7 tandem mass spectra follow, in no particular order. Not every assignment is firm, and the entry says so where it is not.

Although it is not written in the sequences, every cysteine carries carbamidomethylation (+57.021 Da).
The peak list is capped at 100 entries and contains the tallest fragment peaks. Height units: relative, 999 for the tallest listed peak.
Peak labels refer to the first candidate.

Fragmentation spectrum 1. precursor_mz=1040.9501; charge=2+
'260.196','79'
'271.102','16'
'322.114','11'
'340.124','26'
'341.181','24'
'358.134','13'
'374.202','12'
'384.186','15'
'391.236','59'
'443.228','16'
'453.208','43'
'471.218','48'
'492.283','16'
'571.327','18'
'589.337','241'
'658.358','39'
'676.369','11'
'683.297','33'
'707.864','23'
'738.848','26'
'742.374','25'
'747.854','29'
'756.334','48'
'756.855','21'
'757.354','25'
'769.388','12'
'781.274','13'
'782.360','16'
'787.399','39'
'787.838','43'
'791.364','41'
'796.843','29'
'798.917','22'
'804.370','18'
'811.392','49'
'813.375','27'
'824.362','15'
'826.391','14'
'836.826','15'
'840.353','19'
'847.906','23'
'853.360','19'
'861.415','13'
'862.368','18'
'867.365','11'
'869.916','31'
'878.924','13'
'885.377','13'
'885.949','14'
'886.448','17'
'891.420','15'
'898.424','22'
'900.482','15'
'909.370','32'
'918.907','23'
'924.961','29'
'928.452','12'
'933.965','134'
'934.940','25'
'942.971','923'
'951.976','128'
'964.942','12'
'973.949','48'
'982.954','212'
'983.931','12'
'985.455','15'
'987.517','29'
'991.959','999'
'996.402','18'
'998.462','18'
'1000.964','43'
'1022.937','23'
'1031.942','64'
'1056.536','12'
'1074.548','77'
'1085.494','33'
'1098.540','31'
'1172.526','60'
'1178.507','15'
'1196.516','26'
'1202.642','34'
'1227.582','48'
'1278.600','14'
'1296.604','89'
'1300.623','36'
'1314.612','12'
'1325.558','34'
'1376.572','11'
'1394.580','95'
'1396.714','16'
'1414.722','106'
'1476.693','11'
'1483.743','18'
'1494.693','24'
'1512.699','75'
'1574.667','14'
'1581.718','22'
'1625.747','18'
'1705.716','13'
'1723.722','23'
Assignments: 260.196 is y2; 271.102 is b4-H2O; 341.181 is internal-PDK; 384.186 is b5-H2O; 391.236 is y3; 443.228 is internal-PTML; 471.218 is b6-H3PO4; 492.283 is y4; 571.327 is y5-H2O; 589.337 is y5; 658.358 is y6-H3PO4; 683.297 is b8-H3PO4; 707.864 is y13-H3PO4(2+); 747.854 is y13-H2O(2+); 756.334 is y6; 756.855 is y13(2+); 757.354 is y13(2+) isotope; 781.274 is b8; 787.399 is y7-H3PO4; 791.364 is y14-H3PO4(2+); 796.843 is b16-H3PO4(2+); 811.392 is b9-H3PO4; 836.826 is b16-H2O(2+); 840.353 is y14(2+); 847.906 is y15-H3PO4(2+); 862.368 is b17-H3PO4(2+); 867.365 is y7-H2O; 885.377 is y7; 891.420 is y16-H3PO4(2+); 898.424 is b10-H3PO4; 900.482 is y8-H3PO4; 909.370 is b9; 918.907 is b18-H3PO4(2+); 934.940 is y17-H3PO4(2+); 983.931 is y17(2+); 985.455 is b11-H3PO4; 987.517 is y9-H3PO4; 991.959 is precursor-H3PO4(2+); 996.402 is b10; 998.462 is y8; 1031.942 is precursor-H2O(2+); 1074.548 is y10-H3PO4; 1085.494 is y9; 1098.540 is b12-H3PO4; 1172.526 is y10; 1178.507 is b12-H2O; 1196.516 is b12; 1202.642 is y11-H3PO4; 1227.582 is b13-H3PO4; 1300.623 is y11; 1325.558 is b13; 1394.580 is b14-H3PO4; 1414.722 is y13-H3PO4; 1494.693 is y13-H2O; 1512.699 is y13; 1581.718 is y14-H3PO4; 1723.722 is b17-H3PO4
Peptide: GGSSLS[+79.9663]PDKSSLES[+79.9663]PTMLK
Posterior probability: 99%
Not ruled out: none found
Calculated monoisotopic mass: 2079.8837 Da

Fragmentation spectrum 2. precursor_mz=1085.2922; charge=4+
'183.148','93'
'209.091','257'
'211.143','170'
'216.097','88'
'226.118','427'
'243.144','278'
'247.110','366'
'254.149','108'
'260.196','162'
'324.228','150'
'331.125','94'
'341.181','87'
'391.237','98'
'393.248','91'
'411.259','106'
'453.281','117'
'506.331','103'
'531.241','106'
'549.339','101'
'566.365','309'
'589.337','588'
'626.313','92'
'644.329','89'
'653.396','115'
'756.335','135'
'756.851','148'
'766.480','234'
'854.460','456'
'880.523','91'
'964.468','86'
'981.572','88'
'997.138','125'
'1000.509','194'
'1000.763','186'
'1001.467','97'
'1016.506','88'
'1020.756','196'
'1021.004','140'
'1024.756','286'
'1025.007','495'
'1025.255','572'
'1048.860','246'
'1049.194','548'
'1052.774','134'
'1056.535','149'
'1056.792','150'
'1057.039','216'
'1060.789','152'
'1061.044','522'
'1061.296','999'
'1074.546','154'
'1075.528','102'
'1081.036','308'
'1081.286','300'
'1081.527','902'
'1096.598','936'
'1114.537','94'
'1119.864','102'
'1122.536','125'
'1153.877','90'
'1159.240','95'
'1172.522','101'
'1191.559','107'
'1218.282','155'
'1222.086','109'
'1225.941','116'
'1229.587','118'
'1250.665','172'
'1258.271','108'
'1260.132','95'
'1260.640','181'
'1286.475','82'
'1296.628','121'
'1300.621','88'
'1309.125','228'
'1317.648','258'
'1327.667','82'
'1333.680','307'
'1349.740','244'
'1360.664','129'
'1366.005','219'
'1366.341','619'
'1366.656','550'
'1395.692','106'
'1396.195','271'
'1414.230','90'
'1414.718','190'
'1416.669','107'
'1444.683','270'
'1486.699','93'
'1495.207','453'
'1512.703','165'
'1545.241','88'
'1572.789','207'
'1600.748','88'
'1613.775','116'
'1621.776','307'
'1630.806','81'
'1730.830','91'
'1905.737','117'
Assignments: 183.148 is internal-PL-CO; 211.143 is internal-PL; 216.097 is internal-NT; 226.118 is b2-NH3; 243.144 is b2; 254.149 is internal-PGV; 260.196 is y2; 324.228 is internal-PLL; 331.125 is internal-NTD; 341.181 is internal-PDK; 391.237 is y3; 411.259 is internal-PLLS; 453.281 is b4; 549.339 is b5-NH3; 566.365 is b5; 589.337 is y5; 653.396 is b6; 756.335 is y6; 756.851 is y13(2+); 766.480 is b7; 880.523 is b8; 981.572 is b9; 997.138 is y29(3+); 1024.756 is y40(4+); 1025.007 is y40(4+) isotope; 1025.255 is y40(4+) 2nd isotope; 1056.792 is y41(4+); 1057.039 is y41(4+) isotope; 1060.789 is precursor-H3PO4(4+); 1061.044 is precursor-H3PO4(4+) isotope; 1061.296 is precursor-H3PO4(4+) 2nd isotope; 1074.546 is y10-H3PO4; 1081.036 is precursor-NH3(4+); 1081.286 is precursor-NH3(4+) isotope; 1081.527 is y32(3+); 1096.598 is b10; 1119.864 is y33(3+); 1172.522 is y10; 1191.559 is y35(3+); 1222.086 is y23(2+); 1250.665 is b12; 1258.271 is y37(3+); 1260.132 is y25-H3PO4(2+); 1260.640 is y25-H3PO4(2+) isotope; 1300.621 is y11; 1309.125 is y25(2+); 1349.740 is b13; 1366.005 is y40(3+); 1366.341 is y40(3+) isotope; 1366.656 is y40(3+) 2nd isotope; 1395.692 is y28-H3PO4(2+); 1396.195 is y28-H3PO4(2+) isotope; 1414.718 is y13-H3PO4; 1444.683 is y28(2+); 1486.699 is y29-NH3(2+); 1495.207 is y29(2+); 1512.703 is y13; 1572.789 is y32-H3PO4(2+); 1621.776 is y32(2+)
Peptide: NKPLLSINTDPGVTGVDSSSLNKGGSSLSPDKSSLES[+79.9663]PTMLK
Posterior probability: 95%
Not ruled out: none found
Calculated monoisotopic mass: 4337.1349 Da

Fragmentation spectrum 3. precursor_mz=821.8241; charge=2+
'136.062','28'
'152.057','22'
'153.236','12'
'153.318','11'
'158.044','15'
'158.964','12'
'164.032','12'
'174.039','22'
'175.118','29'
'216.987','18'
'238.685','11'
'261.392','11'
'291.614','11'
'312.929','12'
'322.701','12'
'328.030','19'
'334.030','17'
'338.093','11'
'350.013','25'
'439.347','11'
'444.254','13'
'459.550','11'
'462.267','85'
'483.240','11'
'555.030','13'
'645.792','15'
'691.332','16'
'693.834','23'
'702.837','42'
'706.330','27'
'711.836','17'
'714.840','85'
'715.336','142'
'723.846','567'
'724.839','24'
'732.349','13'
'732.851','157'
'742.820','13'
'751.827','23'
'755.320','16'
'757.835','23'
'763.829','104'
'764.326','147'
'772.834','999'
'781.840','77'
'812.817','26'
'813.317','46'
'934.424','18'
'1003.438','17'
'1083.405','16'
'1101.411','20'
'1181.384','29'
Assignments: -
Peptide: unknown

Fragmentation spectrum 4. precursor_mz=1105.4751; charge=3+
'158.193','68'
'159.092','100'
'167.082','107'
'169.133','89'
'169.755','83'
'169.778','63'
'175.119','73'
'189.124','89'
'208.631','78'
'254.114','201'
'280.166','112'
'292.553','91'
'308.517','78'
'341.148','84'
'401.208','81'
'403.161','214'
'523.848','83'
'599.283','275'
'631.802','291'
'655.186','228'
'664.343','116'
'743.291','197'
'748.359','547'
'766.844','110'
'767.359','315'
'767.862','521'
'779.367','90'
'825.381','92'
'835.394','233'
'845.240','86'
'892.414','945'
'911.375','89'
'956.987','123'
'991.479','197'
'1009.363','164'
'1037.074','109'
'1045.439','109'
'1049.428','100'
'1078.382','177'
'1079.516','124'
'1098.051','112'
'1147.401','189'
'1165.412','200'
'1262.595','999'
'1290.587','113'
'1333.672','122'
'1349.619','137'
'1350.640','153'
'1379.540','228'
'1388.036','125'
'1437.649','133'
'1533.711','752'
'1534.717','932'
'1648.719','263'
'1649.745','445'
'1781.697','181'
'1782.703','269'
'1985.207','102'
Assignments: -
Peptide: unassigned

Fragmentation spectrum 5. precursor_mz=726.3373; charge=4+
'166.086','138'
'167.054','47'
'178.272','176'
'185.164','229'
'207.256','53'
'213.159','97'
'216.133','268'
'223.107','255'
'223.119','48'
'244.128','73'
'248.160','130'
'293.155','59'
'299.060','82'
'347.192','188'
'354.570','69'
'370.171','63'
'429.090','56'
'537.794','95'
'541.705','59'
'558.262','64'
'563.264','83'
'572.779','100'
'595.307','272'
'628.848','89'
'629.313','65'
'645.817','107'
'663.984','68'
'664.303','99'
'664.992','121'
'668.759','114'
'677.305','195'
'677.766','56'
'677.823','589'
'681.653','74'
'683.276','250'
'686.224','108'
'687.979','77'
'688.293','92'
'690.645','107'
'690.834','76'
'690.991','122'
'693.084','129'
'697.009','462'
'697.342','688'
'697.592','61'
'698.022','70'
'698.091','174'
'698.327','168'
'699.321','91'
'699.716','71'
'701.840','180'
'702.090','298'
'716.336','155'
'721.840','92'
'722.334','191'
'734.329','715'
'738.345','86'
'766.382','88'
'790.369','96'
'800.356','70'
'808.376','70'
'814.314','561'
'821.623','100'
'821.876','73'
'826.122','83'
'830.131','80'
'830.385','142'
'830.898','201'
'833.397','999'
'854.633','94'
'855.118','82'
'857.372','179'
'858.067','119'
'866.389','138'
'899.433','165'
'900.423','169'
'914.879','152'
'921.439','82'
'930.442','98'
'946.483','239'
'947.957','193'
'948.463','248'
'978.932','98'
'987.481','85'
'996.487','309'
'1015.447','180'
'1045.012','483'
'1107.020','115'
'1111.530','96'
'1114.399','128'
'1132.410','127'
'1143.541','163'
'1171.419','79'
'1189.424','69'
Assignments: 185.164 is internal-IV-CO; 213.159 is internal-IV; 216.133 is b2; 244.128 is internal-DK; 293.155 is b6-H3PO4(2+); 347.192 is y3; 537.794 is y10(2+); 558.262 is internal-PPPHE; 563.264 is y5; 572.779 is b11-H3PO4(2+); 595.307 is y11(2+); 677.305 is y6; 683.276 is b6; 690.645 is b18(3+); 690.991 is b18(3+) isotope; 697.009 is y19(3+); 697.342 is y19(3+) isotope; 701.840 is precursor-H3PO4(4+); 702.090 is precursor-H3PO4(4+) isotope; 716.336 is b7-H3PO4; 721.840 is precursor-H2O(4+); 734.329 is y7; 766.382 is y14(2+); 808.376 is b15-H3PO4(2+); 814.314 is b7; 830.898 is y15(2+); 833.397 is y8; 857.372 is b15(2+); 899.433 is y16(2+); 914.879 is b16(2+); 946.483 is y9; 947.957 is y17(2+); 948.463 is y17(2+) isotope; 978.932 is b17(2+); 987.481 is y18-H2O(2+); 996.487 is y18(2+); 1045.012 is y19(2+)
Peptide: SKTS[+79.9663]AQMPPPHENIDDKIVGNTDAEK
Posterior probability: 55%
Not ruled out: SKT[+79.9663]SAQMPPPHENIDDKIVGNTDAEK (25%); S[+79.9663]KTSAQMPPPHENIDDKIVGNTDAEK (15%)

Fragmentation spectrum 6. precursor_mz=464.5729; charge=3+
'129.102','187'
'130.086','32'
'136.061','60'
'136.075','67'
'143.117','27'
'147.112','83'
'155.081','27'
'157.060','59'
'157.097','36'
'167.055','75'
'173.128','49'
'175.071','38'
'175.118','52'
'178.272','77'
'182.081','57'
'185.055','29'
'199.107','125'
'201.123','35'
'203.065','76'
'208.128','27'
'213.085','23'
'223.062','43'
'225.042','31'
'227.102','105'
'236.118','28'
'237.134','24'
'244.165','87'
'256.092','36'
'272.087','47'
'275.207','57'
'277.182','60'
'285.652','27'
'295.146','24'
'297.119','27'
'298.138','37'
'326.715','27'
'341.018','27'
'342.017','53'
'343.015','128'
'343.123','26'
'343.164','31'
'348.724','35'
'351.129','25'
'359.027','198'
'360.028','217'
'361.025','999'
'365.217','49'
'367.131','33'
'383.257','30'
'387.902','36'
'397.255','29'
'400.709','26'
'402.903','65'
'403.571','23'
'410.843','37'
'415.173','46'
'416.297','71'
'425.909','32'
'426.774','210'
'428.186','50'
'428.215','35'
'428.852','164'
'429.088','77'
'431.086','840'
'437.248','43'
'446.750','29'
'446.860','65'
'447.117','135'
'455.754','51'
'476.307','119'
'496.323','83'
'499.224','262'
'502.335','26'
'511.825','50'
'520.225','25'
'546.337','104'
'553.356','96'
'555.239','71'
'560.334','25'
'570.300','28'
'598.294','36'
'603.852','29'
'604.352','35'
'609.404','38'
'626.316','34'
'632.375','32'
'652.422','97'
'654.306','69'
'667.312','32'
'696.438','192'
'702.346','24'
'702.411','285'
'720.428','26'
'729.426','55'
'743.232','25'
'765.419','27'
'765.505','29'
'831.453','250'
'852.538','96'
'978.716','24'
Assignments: 175.071 is a2; 175.118 is y1; 185.055 is b2-H2O; 203.065 is b2; 272.087 is b3-H3PO4; 277.182 is y4(2+); 326.715 is y5(2+); 343.123 is b4-H3PO4; 383.257 is y6(2+); 416.297 is y3; 426.774 is y7(2+); 476.307 is y8(2+); 511.825 is y9(2+); 546.337 is y10-H3PO4(2+); 553.356 is y4; 603.852 is y11-H3PO4(2+); 604.352 is y11-H3PO4(2+) isotope; 652.422 is y5; 765.505 is y6; 852.538 is y7
Peptide: SDS[+79.9663]AVSIVHLKR
Posterior probability: 98%
Not ruled out: none found
Calculated monoisotopic mass: 1390.6970 Da

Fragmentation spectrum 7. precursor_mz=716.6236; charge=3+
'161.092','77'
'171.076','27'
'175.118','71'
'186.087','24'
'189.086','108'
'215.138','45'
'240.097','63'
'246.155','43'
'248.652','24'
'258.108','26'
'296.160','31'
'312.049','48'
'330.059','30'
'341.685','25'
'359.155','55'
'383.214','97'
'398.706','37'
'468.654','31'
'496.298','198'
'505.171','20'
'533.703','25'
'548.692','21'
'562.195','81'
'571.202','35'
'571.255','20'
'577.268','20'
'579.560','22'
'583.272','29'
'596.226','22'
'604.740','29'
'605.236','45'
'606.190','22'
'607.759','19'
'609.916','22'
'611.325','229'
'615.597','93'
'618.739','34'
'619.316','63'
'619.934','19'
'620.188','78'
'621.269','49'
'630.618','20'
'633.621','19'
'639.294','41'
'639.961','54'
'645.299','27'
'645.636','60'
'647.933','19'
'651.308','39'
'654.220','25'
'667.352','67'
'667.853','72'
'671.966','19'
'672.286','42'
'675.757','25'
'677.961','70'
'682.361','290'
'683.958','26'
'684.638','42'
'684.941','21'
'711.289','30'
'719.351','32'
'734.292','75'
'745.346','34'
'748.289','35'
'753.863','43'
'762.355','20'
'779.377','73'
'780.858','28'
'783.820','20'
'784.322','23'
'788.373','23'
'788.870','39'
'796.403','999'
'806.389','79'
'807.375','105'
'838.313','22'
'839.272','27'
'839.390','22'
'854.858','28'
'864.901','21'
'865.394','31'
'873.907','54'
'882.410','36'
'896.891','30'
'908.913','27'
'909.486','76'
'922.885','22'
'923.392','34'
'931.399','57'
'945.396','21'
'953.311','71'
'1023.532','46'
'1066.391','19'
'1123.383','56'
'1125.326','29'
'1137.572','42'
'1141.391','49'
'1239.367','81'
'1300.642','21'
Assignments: 161.092 is a2; 171.076 is b2-H2O; 175.118 is y1; 186.087 is internal-NA; 189.086 is b2; 246.155 is y2; 248.652 is y4(2+); 258.108 is b3-H3PO4; 341.685 is y6(2+); 359.155 is b4-H3PO4; 383.214 is y3; 398.706 is y7(2+); 496.298 is y4; 571.202 is b10-H3PO4(2+); 611.325 is y5; 620.188 is b10(2+); 682.361 is y6; 683.958 is precursor-H3PO4(3+); 719.351 is y12(2+); 753.863 is y13-H3PO4(2+); 779.377 is y7-NH3; 796.403 is y7; 896.891 is y15(2+); 909.486 is y8; 931.399 is y16-H3PO4(2+); 1023.532 is y9; 1125.326 is b9; 1137.572 is y10; 1141.391 is b10-H3PO4; 1239.367 is b10; 1300.642 is y11
Peptide: TSS[+79.9663]TSS[+79.9663]HYNNINADLHAR
Posterior probability: 65%
Not ruled out: TSS[+79.9663]TS[+79.9663]SHYNNINADLHAR (10%); TSS[+79.9663]T[+79.9663]SSHYNNINADLHAR (5%); TSST[+79.9663]SS[+79.9663]HYNNINADLHAR (5%)

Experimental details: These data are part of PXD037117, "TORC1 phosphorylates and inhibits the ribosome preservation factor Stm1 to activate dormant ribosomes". Species in the dataset: Saccharomyces cerevisiae and Homo sapiens. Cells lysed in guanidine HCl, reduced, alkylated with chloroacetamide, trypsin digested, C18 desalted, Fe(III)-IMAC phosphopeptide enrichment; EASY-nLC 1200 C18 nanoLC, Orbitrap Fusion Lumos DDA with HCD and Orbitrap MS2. Spectra were acquired on Orbitrap Fusion Lumos.